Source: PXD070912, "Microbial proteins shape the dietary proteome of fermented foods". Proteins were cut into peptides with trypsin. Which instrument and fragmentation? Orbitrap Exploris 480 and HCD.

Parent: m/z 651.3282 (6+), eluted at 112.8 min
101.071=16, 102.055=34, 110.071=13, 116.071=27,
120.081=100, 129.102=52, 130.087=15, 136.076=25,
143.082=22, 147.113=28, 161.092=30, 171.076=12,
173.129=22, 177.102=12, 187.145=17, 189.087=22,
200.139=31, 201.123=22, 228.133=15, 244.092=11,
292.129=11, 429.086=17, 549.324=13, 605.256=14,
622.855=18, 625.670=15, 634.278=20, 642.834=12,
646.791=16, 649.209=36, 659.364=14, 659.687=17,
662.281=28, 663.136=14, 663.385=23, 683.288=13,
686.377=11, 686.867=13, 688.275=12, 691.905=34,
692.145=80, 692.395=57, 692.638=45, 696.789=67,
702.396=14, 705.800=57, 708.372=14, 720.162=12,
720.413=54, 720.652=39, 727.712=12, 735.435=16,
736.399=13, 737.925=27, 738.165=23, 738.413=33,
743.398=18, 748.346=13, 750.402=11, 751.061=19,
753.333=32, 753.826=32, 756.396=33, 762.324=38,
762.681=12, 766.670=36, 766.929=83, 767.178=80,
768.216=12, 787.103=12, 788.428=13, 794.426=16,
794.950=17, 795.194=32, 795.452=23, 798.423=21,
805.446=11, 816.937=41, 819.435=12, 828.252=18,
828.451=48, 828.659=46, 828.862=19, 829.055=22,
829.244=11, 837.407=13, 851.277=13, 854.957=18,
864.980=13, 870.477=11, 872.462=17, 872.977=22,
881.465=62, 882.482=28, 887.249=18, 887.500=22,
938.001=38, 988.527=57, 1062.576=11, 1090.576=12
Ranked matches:
- GKHQQEEENEGGSILSGFTLEFLEHAFSVDKQIAK [fairly high]
Molecular formula: C172H264N46O58; Monoisotopic mass: 3901.9123 Da; Mass error: +3.4 ppm; Intensity explained: 35%; Neutral mass: 3901.926 Da
Labelled peaks:
- imm(Q), 101.071
- imm(E), 102.055
- imm(H), 110.071
- imm(F), 120.081
- y(1)-H2O, 129.102
- y(1)-NH3, 130.087
- y(1), 147.113
- y(2)-H2O, 200.139
- y(2)-NH3, 201.123
- EGG internal, 244.092
- SGF internal, 292.129
- b(10)(2+), 605.256
- y(16)(3+), 625.670
- y(17)(3+), 659.364
- b(12)(2+), 662.281
- y(12)(2+), 686.867
- b(13)-H2O(2+), 696.789
- b(13)(2+), 705.800
- y(18)(3+), 708.372
- y(13)(2+), 743.398
- b(14)-H2O(2+), 753.333
- b(14)-NH3(2+), 753.826
- y(20)(3+), 756.396
- y(14)(2+), 816.937
- y(15)-H2O(2+), 872.462
- y(15)(2+), 881.465
- y(16)(2+), 938.001
- y(17)(2+), 988.527
- y(19)(2+), 1090.576